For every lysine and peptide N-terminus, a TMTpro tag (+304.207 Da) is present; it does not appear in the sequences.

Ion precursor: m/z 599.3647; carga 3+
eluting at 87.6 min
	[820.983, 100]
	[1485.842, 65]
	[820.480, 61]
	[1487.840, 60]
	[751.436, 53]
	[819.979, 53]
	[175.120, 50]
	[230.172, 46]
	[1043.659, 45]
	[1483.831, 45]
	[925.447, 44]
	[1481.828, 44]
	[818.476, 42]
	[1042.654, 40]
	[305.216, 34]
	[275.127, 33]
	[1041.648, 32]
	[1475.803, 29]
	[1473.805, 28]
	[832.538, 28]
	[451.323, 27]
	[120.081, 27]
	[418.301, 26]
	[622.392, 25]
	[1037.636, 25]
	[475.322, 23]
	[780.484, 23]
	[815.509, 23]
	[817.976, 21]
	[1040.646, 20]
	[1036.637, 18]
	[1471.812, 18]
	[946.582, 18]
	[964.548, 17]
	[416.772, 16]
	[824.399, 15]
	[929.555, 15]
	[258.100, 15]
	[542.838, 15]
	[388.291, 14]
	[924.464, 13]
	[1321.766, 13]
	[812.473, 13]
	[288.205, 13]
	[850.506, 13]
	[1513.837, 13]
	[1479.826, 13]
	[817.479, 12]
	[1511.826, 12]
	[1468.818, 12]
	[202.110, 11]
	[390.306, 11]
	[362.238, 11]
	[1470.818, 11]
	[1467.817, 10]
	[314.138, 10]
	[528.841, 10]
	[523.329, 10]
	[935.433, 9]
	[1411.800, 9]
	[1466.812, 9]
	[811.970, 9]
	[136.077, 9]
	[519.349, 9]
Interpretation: GLFEVNPQKR
Conf.: confident
Runners-up: none
Chemical formula: C69[13C]14H136N18[15N]4O21
Calculated monoisotopic mass: 1795.0601 Da
Error: +6.7 ppm
Bonds covered: 7 of 9
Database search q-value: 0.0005
Protein: Adipocyte plasma membrane-associated protein (Apmap, Q9D7N9)
Residues: 170-179
Protein's organism: Mus musculus
Residues whose order the peaks leave open: P7-K9
Labelled peaks:
m/z 175.120: y1
m/z 832.538: y4
m/z 416.772: y4++
m/z 946.582: y5
m/z 523.329: y6++
m/z 1321.766: y8
m/z 362.238: b1
m/z 475.322: b2
m/z 622.392: b3
m/z 751.436: b4
m/z 850.506: b5
m/z 964.548: b6
m/z 815.509: y4-NH3
m/z 929.555: y5-NH3
m/z 120.081: imm F
m/z 305.216: cleaved tag

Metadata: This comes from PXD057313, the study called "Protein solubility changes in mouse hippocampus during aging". The sample was sourced from Mus musculus. Conditions of this sample: run type: fraction series; material: hippocampus; fraction: 20. Proteins were proteolysed with trypsin. Fragmentation by HCD; spectra measured on Orbitrap Exploris 480.